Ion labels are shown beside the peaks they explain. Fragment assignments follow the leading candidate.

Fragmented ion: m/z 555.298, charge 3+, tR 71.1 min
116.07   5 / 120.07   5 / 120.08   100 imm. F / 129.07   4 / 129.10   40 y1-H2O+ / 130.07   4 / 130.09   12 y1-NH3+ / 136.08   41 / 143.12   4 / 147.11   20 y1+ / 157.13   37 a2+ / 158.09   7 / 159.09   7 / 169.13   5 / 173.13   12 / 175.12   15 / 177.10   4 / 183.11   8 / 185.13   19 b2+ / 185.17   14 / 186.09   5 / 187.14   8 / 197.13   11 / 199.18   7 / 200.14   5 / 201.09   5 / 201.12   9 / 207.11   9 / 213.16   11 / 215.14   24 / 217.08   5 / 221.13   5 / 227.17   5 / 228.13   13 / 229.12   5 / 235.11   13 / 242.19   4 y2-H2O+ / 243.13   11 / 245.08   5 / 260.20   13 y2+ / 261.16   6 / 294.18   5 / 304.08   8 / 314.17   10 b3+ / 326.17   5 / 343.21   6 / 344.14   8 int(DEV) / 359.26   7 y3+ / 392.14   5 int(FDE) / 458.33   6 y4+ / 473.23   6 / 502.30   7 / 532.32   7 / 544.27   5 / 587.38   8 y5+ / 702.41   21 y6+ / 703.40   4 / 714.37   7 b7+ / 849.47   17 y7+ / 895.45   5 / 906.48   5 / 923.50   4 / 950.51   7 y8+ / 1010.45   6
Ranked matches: {"ALEITDATFDEVVLK": "99%"}
PTMs: none
Elemental formula: C75H122N16O26
Explained intensity: 48%
Bonds covered: 10 of 14
Observed mass: 1662.872 Da
Order not fixed by the main ion series: A1-L2, I4-A7

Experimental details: The analysed material came from Maribacter sp. MAR_2009_72. Sample conditions: strain: MAR_2009_72 (DSM 29384); material: cells; medium: HaHa_100V with 0.3 g/L casamino acids; treatment: galactose; dose: 2 g/L; time: harvest at OD600 0.25. Protease: trypsin. Mass spectrometer Q Exactive HF, fragmentation HCD.